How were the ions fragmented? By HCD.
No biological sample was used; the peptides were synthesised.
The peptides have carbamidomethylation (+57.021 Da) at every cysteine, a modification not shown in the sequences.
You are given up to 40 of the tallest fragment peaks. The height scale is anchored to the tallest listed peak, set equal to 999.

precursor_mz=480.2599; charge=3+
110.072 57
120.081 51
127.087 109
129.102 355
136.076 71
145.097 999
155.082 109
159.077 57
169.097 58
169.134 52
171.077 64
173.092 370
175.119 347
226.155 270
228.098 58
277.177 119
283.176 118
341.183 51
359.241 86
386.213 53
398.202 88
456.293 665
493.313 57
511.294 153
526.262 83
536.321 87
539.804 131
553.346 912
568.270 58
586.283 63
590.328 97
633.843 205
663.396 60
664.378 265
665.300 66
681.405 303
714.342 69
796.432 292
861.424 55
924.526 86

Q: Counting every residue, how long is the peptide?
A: It has 14 residues.

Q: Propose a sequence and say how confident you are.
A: TASTGPKDQPPALR (99%)

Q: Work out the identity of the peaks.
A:
mz,ion
175.119,y1 +R
359.241,y3 +AL
456.293,y4 +P
553.346,y5 +P
277.177,y5++
681.405,y6 +Q
796.432,y7 +D
924.526,y8 +K
511.294,y9++ +P
539.804,y10++ +G
590.328,y11++ +T
633.843,y12++ +S
173.092,b2 +TA
536.321,y5-NH3
664.378,y6-NH3
155.082,b2-H2O
145.097,a2
159.077,int AS
169.097,int PA
226.155,int PK
283.176,int GPK
341.183,int PKD
398.202,int GPKD

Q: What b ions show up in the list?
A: b2.

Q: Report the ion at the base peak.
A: The identity of the m/z 145.097 peak is a2: the first 2 residues (TA), charge 1+, minus CO.

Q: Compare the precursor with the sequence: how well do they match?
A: From the calculated m/z, 480.2598, an error of +0.2 ppm follows.

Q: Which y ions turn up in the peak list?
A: y1, y3, y4, y5, y6, y7, y8, y9, y10, y11 and y12.